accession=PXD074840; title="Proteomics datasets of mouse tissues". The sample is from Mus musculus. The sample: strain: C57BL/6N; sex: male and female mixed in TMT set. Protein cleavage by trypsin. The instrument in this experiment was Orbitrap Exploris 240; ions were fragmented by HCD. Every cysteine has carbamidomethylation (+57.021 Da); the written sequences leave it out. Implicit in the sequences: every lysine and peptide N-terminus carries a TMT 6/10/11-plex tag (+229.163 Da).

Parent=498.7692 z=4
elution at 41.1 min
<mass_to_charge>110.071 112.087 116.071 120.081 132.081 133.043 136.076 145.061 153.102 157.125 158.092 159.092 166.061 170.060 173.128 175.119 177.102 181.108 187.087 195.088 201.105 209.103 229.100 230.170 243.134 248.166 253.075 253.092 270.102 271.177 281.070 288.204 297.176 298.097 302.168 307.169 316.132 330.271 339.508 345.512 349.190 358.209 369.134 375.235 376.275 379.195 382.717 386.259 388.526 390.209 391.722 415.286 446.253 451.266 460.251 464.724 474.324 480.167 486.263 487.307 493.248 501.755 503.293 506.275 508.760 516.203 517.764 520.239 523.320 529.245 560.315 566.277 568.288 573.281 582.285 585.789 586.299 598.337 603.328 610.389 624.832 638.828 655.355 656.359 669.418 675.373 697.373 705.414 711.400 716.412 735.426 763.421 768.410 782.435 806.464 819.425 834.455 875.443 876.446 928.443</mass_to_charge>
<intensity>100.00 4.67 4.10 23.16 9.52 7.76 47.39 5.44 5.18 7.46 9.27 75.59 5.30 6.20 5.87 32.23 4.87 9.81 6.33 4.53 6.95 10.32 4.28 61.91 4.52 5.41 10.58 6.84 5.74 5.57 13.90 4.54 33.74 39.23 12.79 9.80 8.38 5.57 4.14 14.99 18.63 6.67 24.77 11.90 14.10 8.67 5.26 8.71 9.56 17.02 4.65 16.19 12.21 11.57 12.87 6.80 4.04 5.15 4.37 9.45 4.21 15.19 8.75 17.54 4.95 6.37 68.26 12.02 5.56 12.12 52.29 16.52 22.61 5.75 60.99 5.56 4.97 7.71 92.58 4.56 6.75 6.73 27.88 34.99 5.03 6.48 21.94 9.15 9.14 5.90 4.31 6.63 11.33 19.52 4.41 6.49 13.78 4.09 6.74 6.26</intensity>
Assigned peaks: 175.119: y_1 +R, 288.204: y_2 +I, 375.235: y_3 +S, 506.275: y_4 +M, 603.328: y_5 +P, 302.168: y_5++, 716.412: y_6 +I, 386.259: b_2 +VG, 523.320: b_3 +H, 711.400: b_5 +ST, 782.435: b_6 +A, 391.722: b_6++, 460.251: b_7++ +H, 307.169: b_7+++, 517.764: b_8++ +D, 345.512: b_8+++, 582.285: b_9++ +E, 388.526: b_9+++, 638.828: b_10++ +I, 158.092: y_1-NH3, 271.177: y_2-NH3, 358.209: y_3-NH3, 586.299: y_5-NH3, 382.717: b_6-H2O++, 508.760: b_8-H2O++, 573.281: b_9-H2O++, 316.132: PMS internal, 110.071: imm. H, 112.087: imm. R-NH3, 230.170: cleaved tag
Proposed sequence: VGHSTAHDEIIPMSIR
Posterior probability: 99%
Calculated mass: 1991.0461 Da
Intensity explained: 42%
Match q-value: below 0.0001
Species: Mus musculus
Neutral mass: 1991.048 Da
Order not shown by the fragments: V1-G2, S4-T5